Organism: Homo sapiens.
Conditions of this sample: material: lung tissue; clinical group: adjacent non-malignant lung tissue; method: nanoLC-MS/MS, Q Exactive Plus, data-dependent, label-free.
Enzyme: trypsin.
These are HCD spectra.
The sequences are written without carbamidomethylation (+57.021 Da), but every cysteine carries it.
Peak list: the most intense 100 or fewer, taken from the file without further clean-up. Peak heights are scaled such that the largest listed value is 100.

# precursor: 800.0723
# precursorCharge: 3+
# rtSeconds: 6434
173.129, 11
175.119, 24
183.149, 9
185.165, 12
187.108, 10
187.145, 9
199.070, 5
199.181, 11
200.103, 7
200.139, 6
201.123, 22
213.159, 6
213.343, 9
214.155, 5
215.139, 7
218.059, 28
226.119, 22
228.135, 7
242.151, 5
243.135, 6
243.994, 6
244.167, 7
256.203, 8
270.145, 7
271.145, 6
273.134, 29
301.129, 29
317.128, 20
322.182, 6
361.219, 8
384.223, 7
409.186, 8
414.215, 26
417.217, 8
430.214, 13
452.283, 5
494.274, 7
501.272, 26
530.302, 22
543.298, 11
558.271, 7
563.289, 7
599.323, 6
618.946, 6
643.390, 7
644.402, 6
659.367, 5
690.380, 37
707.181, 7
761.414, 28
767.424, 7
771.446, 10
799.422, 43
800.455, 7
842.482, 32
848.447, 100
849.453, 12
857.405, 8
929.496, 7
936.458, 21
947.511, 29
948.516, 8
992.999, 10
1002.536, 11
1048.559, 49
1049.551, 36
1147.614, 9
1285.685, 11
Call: GCVLLSYLN(+0.98)ETVTVSASLESVR, 90% or GCVLLSYLNETVTVSASLESVR at M+1, 10%
Mods: deamidation on N9; Elemental formula: C103H172N26O37S; Precursor mass error: -6.1 ppm; Backbone bonds with an ion: 12 of 21; Source protein: Alpha-2-macroglobulin (A2M, P01023); Position in protein: 47-68; Precursor neutral mass: 2397.195 Da
Annotated peaks (best match): 848.447 y8, 1048.559 y10, 690.380 y6, 947.511 y9, 761.414 y7, 218.059 b2, 175.119 y1, 201.123 internal LS, 317.128 b3, 430.214 b4, 185.165 internal VL-CO, 849.453 y8 iso1, 173.129 internal LS-CO, 543.298 b5, 187.108 internal VS, 1147.614 y11, 361.219 y3, 948.516 y9 iso1, 929.496 y9-H2O, 215.139 internal LE-CO, 243.135 internal LE, 213.159 internal VL